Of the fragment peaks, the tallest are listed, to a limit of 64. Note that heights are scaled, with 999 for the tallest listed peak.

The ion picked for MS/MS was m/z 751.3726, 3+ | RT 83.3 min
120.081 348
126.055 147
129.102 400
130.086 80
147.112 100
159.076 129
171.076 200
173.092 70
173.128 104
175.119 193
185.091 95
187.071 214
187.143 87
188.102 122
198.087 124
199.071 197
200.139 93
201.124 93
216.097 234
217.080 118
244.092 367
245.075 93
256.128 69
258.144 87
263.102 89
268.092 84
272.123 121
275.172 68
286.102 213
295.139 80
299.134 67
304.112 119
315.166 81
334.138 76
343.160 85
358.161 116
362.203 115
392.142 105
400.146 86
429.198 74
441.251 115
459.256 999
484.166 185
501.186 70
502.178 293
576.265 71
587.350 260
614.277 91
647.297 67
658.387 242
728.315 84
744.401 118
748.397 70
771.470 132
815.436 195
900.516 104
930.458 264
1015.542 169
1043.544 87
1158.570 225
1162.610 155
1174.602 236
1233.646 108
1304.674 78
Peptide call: QSSDTLNTTAAFDELAKPSQK
ID confidence: secure, 99%
Runners-up: nothing close
Modifications: none
Chemical formula: C95H154N26O37
Explained intensity: 61%
Cleavages seen: 13 of 20
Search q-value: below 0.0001
Source protein: Ubiquinol oxidase subunit 2 (cyoA, B4EU46)
Location: 240-260
Observed mass: 2251.096 Da
Marked peaks: 459.256 = y4, 129.102 = y1-H2O, 120.081 = imm(F), 502.178 = b5-NH3, 587.350 = y5, 658.387 = y6, 216.097 = b2, 286.102 = b3-NH3, 199.071 = b2-NH3, 1015.542 = y9, 1162.610 = y10, 771.470 = y7, 198.087 = b2-H2O, 188.102 = a2, 304.112 = int(SDT), 217.080 = int(DT), 358.161 = int(DEL), 362.203 = y3, 1233.646 = y11, 392.142 = int(FDE), 900.516 = y8, 147.112 = y1, 185.091 = int(PS), 245.075 = int(DE), 200.139 = int(AK), 614.277 = b6-H2O, 263.102 = int(FD), 258.144 = y2-NH3, 400.146 = b4-H2O, 728.315 = b7-H2O, 130.086 = y1-NH3, 1304.674 = y12, 334.138 = int(AFD), 429.198 = int(DELA), 173.092 = y3-NH3++, 275.172 = y2
Another precursor seems to contribute: DAGVDIDAGNALVDR (2+), giving 175.119 = y1, 187.071 = b2, 244.092 = b3, 343.160 = b4, 744.401 = y7, 815.436 = y8, 930.458 = y9, 1043.544 = y10, 1158.570 = y11

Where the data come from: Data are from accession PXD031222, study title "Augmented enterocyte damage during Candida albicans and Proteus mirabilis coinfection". Species listed for the study: Candida albicans and Proteus mirabilis HI4320. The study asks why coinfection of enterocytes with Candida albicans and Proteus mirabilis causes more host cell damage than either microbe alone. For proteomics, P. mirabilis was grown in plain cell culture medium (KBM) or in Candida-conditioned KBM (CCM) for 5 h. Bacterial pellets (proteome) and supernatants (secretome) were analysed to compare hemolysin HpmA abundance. The sample: strain: HI4320; medium: KBM cell culture medium; treatment: none (unconditioned medium); time: 5 h. The protease used was trypsin. MS instrument: Q Exactive HF.